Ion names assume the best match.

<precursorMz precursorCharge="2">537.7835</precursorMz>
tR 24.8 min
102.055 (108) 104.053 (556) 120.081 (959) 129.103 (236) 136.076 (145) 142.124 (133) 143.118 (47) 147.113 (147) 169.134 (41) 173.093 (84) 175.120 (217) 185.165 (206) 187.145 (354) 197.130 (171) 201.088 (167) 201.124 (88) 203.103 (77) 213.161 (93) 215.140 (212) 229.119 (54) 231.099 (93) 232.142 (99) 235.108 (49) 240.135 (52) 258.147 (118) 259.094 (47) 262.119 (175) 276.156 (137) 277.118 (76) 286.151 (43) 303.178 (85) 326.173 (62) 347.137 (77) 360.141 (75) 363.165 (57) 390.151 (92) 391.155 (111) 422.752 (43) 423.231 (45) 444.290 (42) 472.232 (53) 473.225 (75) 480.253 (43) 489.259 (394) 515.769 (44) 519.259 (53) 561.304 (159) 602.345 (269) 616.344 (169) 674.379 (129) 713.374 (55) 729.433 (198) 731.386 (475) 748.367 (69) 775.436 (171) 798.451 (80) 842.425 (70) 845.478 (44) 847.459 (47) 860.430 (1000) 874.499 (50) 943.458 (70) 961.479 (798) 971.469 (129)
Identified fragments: 860.430 y_6+; 961.479 y_7+; 731.386 y_5+; 489.259 y_3+; 187.145 a_2+; 602.345 y_4+; 175.120 y_1+; 215.140 b_2+; 197.130 b_2-H2O+; 102.055 immonium E; 231.099 internal TE; 303.178 y_2+; 203.103 internal TE-CO; 360.141 internal TEE; 473.225 b_4+; 943.458 y_7-H2O+; 842.425 y_6-H2O+; 326.173 b_3-H2O+; 713.374 y_5-H2O+; 472.232 y_3-NH3+; 259.094 internal EE; 286.151 y_2-NH3+
Peptide: ITEEIWQR
Estimated confidence: 99%
Modifications: none | Elemental formula: C48H75N13O15 | Calculated mass: 1073.5506 Da | Error: +1.8 ppm | Intensity explained: 47% | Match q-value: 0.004 | Neutral mass: 1073.552 Da | Peptide ends: one end was not made by the enzyme

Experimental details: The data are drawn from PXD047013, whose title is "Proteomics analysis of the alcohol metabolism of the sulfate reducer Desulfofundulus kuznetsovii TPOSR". Source organism: Desulfofundulus sp. TPOSR. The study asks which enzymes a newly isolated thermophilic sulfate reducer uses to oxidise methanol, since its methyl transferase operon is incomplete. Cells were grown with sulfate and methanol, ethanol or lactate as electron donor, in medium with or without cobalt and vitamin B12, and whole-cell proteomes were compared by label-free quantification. Proteins were proteolysed with trypsin. MS2 spectra: HCD, acquired on Orbitrap Exploris 480.